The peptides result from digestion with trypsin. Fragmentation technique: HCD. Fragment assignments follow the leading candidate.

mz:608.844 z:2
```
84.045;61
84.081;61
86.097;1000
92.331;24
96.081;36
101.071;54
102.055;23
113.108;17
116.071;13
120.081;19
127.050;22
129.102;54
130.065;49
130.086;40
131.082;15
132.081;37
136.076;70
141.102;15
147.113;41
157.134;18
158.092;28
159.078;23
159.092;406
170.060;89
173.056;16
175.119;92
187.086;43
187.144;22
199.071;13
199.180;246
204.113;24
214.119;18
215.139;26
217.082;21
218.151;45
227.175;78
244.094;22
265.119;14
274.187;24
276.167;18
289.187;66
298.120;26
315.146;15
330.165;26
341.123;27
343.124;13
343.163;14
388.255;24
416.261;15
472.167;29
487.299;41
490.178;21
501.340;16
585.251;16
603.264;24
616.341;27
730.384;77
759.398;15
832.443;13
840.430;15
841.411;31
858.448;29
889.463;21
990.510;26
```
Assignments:
147.11: y1 +K
218.15: y2 +A
289.19: y3 +A
388.26: y4 +V
501.34: y5 +L
832.44: y8 +DSE
889.46: y9 +G
990.51: y10 +T
227.18: b2 +IL
129.10: y1-18
130.09: y1-17
199.18: a2
131.08: int(TG-28)
159.08: int(TG)
187.14: int(LT-28)
199.07: int(SE-18)
215.14: int(LT)
217.08: int(SE)
330.17: int(SEL)
84.05: E-18 immonium
84.08: K-17 immonium
86.10: L/I immonium
102.06: E immonium
Best hit: ILTGDSELVAAK
Match confidence: 0.99
Lower-ranked matches: none
Monoisotopic mass: 1215.6711 Da | Matched intensity: 55% | Backbone bonds with an ion: 8 of 11 | Neutral mass: 1215.673 Da | Residues whose order the peaks leave open: D5-E7
Apparently also in the isolation window: GDWQNEVNVR (2+), giving b2 173.06, y1 175.12, y2 274.19, y4 487.30, y5 616.34, y6 730.38, y7 858.45